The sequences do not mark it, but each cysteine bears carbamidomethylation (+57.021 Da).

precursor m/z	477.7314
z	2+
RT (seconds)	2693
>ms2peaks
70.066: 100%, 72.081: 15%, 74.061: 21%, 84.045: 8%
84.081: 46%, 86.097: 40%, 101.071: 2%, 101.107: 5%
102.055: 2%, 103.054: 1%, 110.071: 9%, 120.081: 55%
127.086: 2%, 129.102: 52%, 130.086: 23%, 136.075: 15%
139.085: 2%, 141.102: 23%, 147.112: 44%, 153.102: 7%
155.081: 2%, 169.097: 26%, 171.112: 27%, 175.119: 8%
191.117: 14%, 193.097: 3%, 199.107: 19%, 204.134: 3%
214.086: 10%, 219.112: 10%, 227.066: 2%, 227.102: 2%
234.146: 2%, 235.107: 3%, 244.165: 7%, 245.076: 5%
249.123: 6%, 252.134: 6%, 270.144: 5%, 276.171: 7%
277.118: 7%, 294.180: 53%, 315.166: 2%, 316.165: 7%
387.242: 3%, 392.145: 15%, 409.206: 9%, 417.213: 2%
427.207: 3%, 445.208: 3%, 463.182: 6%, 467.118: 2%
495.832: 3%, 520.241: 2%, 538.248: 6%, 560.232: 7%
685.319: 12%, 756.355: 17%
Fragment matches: imm(P) 70.066; imm(F) 120.081; y2 294.180; y1-H2O 129.102; imm(K-NH3) 84.081; y1 147.112; a2 171.112; int PA 169.097; int PA-CO 141.102; y1-NH3 130.086; a1 74.061; b2 199.107; y6 756.355; int FED 392.145; int AF-CO 191.117; y5 685.319; int AF 219.112; y3 409.206; imm(E-H2O) 84.045; int PAFED 560.232; int PAF 316.165; y2-H2O 276.171; int FE 277.118; int AFED 463.182; y4 538.248; int FE-CO 249.123; b3-H2O 252.134; b3 270.144; int ED 245.076; imm(K) 101.107; int PAFE 445.208; y7++ 427.207; imm(E) 102.055; int ED-H2O 227.066; y4-H2O 520.241; b4 417.213
Peptide call: TPAFEDFK - 99%
Modified residues: none
Share of listed intensity explained: 82%
Bonds covered: 7 of 7
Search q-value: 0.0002
Source protein: Microcin C transport system substrate-binding protein (SAMN04488557_0467, A0A1I7MVP6)
Residues: 272-279

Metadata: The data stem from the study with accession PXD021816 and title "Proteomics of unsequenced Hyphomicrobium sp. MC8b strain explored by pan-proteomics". The material is from Hyphomicrobium sp. MC8b. Sample details: strain: MC8b; material: cells; medium: mineral minimal medium; time: exponential phase; genome: PRJEB40967. Cleaved with trypsin. These spectra were measured on Q Exactive HF.